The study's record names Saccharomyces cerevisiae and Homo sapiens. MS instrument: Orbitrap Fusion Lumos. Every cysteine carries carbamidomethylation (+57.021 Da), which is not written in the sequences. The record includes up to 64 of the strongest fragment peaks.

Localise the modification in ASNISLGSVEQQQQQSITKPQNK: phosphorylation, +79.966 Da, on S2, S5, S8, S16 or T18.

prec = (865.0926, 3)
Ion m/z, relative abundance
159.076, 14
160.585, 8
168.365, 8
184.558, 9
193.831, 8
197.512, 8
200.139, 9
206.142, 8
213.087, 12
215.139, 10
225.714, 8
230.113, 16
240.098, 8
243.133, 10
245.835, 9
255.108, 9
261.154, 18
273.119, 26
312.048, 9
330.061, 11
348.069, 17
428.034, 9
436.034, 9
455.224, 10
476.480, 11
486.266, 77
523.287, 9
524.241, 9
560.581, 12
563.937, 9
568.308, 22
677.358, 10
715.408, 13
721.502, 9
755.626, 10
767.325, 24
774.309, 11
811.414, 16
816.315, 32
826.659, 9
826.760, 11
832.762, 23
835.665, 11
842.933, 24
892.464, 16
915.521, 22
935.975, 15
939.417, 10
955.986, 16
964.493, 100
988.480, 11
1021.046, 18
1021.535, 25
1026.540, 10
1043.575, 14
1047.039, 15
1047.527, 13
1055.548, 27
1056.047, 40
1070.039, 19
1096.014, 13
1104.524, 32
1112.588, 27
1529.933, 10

Ion(s) b2 at 159.076, b3 at 273.119 and y19(2+) at 1104.524: match for S5, no match for S2. A modification at S5 accounts for y16(2+) at 935.975, y17(2+) at 964.493 and y18(2+) at 1021.046, whereas one at S8 does not. What is seen for y14(2+) at 842.933, y8 at 915.521 and y17(2+) at 964.493 fits S5 and does not fit S16. The site turns out to be S5: ASNIS[+79.9663]LGSVEQQQQQSITKPQNK.

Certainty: 99%
Annotation: 964.493 y17(2+); 486.266 y4; 1056.047 y19-H3PO4(2+) iso1; 1104.524 y19(2+); 1055.548 y19-H3PO4(2+); 273.119 b3; 1021.535 y18(2+) iso1; 842.933 y14(2+); 568.308 b6-H3PO4; 915.521 y8; 261.154 y2; 1021.046 y18(2+); 955.986 y17-NH3(2+); 892.464 y15(2+); 935.975 y16(2+); 159.076 b2; 1043.575 y9; 715.408 y6; 1096.014 y19-NH3(2+); 215.139 internal-IT; 455.224 b5-H3PO4; 255.108 b3-H2O